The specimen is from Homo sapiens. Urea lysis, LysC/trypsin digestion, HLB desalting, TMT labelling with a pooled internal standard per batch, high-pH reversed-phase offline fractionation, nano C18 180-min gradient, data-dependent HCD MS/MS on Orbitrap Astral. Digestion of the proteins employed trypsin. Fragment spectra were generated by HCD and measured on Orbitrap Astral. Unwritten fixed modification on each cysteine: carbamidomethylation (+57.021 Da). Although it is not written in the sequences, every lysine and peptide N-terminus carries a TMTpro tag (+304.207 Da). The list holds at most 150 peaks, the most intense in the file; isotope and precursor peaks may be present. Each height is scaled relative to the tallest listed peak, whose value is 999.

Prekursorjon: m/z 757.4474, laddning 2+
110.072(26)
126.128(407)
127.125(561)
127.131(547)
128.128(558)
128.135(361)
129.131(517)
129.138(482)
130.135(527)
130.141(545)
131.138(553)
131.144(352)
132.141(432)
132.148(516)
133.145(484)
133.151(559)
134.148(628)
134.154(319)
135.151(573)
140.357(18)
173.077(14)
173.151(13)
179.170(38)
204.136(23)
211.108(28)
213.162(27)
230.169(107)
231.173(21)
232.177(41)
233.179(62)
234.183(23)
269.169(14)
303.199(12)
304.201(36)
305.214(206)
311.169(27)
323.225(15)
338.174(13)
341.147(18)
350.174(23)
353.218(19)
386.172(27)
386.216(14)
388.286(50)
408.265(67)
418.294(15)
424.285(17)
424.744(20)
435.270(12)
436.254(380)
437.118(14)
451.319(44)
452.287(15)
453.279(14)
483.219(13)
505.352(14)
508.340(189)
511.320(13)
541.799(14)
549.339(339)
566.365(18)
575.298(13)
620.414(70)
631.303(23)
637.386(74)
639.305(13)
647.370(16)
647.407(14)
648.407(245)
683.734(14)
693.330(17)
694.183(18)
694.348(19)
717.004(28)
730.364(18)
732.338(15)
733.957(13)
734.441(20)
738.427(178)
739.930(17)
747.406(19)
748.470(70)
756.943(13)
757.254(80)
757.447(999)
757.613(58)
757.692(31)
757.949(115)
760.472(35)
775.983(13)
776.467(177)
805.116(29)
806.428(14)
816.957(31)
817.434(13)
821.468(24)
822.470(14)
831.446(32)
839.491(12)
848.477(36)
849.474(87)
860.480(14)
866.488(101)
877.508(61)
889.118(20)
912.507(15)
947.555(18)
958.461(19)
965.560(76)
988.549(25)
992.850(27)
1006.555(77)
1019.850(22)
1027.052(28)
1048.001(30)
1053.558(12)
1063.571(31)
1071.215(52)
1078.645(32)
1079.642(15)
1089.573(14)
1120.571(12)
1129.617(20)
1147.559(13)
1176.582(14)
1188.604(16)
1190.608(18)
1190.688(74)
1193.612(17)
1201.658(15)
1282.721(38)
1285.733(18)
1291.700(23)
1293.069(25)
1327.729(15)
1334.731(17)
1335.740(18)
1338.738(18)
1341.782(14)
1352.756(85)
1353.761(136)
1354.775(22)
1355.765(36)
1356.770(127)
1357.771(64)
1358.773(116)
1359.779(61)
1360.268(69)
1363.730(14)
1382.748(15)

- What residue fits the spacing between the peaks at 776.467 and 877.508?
  A gap of 101.041 fits threonine (T), residue mass 101.048.

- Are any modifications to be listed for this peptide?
  No, nothing to report.

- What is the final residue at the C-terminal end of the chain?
  Lysine (K).

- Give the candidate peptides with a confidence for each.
  MLVQTEGK, probability 99%

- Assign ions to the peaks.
  y1 451.319
y2 508.340
y3 637.386
y4 738.427
y5 866.488
y6 965.560
y7 1078.645
b1 436.254
b2 549.339
b3 648.407
b4 776.467
b5 877.508
b6 1006.555
b7 1063.571
y5-18 848.477
y5-17 849.474
y5-18^2+ 424.744
y6-18 947.555
b5-17 860.480
b6-18 988.549
a1 408.265
a3 620.414
a4 748.470
prec^2+ 757.447
internal-LV 213.162
whole tag 305.214
reporter ion 126.128
reporter ion 127.125
reporter ion 127.131
reporter ion 128.128
reporter ion 128.135
reporter ion 129.131
reporter ion 129.138
reporter ion 130.135
reporter ion 130.141
reporter ion 131.138
reporter ion 131.144
reporter ion 132.141
reporter ion 132.148
reporter ion 133.145
reporter ion 133.151
reporter ion 134.148
reporter ion 134.154
reporter ion 135.151
prec^2+ 13C 757.949
y7 13C 1079.642

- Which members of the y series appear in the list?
  y1, y2, y3, y4, y5, y6 and y7.

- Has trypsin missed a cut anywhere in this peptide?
  There are none.